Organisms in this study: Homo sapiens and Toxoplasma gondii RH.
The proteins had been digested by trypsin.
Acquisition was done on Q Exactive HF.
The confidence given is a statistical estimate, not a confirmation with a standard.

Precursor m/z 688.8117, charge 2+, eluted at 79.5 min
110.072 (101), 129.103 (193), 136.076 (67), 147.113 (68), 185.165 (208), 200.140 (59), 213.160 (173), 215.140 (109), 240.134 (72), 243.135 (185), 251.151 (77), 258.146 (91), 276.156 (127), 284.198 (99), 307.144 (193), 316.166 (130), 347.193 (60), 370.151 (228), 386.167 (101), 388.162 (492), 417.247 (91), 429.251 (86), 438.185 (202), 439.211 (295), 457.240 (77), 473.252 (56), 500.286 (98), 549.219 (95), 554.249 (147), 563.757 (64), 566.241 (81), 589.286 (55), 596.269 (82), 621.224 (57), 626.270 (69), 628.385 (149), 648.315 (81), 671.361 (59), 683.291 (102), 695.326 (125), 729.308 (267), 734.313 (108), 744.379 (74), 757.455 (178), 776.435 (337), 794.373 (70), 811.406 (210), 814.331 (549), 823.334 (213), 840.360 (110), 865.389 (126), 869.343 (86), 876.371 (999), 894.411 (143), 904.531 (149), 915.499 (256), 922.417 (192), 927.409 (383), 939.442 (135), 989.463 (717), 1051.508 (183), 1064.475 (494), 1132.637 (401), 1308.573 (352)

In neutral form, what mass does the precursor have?
By the relation M = (m/z − 1.00728) × 2, M is 1375.609 Da.

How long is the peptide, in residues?
Its length is 10 residues.

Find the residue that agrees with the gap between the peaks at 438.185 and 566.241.
gap=128.056; residue=glutamine (Q); residue mass=128.059

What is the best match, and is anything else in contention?
SYHIFYQMC[+57.0215]K, very high, 99%

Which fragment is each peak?
110.072 imm H, 129.103 y1-18, 136.076 imm Y, 147.113 y1, 307.144 y2, 370.151 b3-18, 388.162 b3, 438.185 y3, 549.219 y4-17, 563.757 y8^2+, 566.241 y4, 648.315 b5, 729.308 y5, 876.371 y6, 922.417 b7-17, 939.442 b7, 989.463 y7

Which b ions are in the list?
b3, b5 and b7.

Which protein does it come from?
Myosin-A (O00934, Toxoplasma gondii), residues 288 to 297.

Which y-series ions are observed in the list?
y1, y2, y3, y4, y5, y6, y7 and y8.

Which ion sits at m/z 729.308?
m/z 729.308 corresponds to y5, i.e. the last 5 residues (YQMCK), charge 1+.